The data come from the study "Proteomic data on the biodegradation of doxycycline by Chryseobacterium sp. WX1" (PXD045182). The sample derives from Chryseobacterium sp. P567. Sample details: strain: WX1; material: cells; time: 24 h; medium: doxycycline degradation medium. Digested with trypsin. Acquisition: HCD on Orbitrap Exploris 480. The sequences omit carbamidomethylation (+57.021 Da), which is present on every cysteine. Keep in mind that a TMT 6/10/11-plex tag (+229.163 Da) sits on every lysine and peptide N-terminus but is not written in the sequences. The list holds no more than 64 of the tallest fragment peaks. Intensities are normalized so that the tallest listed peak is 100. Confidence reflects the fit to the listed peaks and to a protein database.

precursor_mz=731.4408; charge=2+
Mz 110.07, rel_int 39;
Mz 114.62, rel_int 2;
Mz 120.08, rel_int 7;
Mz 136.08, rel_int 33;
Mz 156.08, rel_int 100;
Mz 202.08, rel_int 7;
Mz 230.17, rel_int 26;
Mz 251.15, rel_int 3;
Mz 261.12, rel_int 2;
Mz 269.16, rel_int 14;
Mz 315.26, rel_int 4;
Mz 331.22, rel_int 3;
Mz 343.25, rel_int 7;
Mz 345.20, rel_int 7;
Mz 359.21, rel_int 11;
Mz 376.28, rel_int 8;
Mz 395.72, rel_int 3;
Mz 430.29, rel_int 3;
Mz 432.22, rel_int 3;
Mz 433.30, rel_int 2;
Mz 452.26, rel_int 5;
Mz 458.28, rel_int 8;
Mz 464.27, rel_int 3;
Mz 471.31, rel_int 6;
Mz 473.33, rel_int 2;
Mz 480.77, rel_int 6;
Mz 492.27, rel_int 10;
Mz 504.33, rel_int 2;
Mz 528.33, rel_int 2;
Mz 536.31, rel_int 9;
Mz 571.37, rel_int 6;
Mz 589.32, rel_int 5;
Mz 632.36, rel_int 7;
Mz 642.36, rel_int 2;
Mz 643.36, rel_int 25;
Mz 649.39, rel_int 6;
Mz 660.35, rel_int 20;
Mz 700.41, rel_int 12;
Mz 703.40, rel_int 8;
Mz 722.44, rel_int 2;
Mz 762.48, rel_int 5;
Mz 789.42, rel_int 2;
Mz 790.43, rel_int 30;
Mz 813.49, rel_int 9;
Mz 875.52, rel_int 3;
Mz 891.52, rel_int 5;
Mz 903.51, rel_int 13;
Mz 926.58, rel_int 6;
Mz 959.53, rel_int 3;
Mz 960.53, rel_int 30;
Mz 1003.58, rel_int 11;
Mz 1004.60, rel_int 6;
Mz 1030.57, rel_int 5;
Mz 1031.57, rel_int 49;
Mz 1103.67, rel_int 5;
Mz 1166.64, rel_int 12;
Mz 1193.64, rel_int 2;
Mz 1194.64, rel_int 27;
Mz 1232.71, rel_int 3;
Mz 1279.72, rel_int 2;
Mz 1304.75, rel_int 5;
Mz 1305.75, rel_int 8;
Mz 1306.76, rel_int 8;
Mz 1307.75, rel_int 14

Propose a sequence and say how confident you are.
- EVLELICK	99%

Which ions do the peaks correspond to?
230.17 intact tag, 331.22 a1, 359.21 b1, 376.28 y1, 430.29 a2, 458.28 b2, 536.31 y2, 571.37 b3, 632.36 y3-NH3, 649.39 y3, 700.41 b4, 722.44 p-H2O++, 813.49 b5, 891.52 y5, 926.58 b6, 1004.60 y6, 1103.67 y7

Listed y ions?
y1, y2, y3, y5, y6 and y7.